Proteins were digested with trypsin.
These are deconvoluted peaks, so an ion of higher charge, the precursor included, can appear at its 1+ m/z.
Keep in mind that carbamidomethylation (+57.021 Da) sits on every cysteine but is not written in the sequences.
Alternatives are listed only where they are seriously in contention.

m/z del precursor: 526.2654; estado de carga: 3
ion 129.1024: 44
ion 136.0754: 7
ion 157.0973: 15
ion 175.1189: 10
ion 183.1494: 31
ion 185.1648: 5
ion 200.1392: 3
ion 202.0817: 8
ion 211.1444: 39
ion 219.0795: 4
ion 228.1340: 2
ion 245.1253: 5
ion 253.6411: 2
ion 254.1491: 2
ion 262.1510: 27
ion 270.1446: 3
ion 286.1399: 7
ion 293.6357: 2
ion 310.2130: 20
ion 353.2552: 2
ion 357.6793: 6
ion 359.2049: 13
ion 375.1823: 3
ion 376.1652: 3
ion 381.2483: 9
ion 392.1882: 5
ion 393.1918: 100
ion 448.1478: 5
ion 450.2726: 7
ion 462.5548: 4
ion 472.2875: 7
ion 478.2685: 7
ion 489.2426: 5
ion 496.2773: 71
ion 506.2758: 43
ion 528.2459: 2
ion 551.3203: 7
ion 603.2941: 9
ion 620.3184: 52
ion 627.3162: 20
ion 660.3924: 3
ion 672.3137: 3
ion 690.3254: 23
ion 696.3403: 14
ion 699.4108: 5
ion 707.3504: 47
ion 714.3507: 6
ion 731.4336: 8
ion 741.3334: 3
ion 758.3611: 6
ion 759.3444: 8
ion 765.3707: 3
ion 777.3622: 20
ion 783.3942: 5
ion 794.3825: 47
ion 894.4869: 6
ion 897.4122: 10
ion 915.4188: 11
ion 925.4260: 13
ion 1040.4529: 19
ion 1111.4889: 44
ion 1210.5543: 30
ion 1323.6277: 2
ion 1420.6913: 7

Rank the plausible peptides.
GVPLVADMSSNIMSR
Confidence: 99%
Other contenders: nothing close

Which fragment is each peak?
175.1189 y1 +R, 262.1510 y2 +S, 393.1918 y3 +M, 506.2758 y4 +I, 253.6411 y4++, 620.3184 y5 +N, 707.3504 y6 +S, 794.3825 y7 +S, 925.4260 y8 +M, 1040.4529 y9 +D, 1111.4889 y10 +A, 1210.5543 y11 +V, 1323.6277 y12 +L, 1420.6913 y13 +P, 157.0973 b2 +GV, 254.1491 b3 +P, 245.1253 y2-NH3, 375.1823 y3-H2O, 376.1652 y3-NH3, 603.2941 y5-NH3, 690.3254 y6-NH3, 777.3622 y7-NH3, 129.1024 a2, 183.1494 internal PL-CO, 200.1392 internal NI-CO, 202.0817 internal SN, 211.1444 internal PL, 219.0795 internal MS, 228.1340 internal NI, 286.1399 internal VAD, 310.2130 internal VPL, 381.2483 internal PLVA, 496.2773 internal PLVAD, 627.3162 internal PLVADM

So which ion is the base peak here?
The peak at m/z 393.1918 comes from y3, that is, the last 3 residues (MSR), charge 1+.

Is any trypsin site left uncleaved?
No.

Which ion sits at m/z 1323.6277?
The annotation at m/z 1323.6277 is y12, which stands for the last 12 residues (LVADMSSNIMSR), charge 1+.

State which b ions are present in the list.
b2 and b3.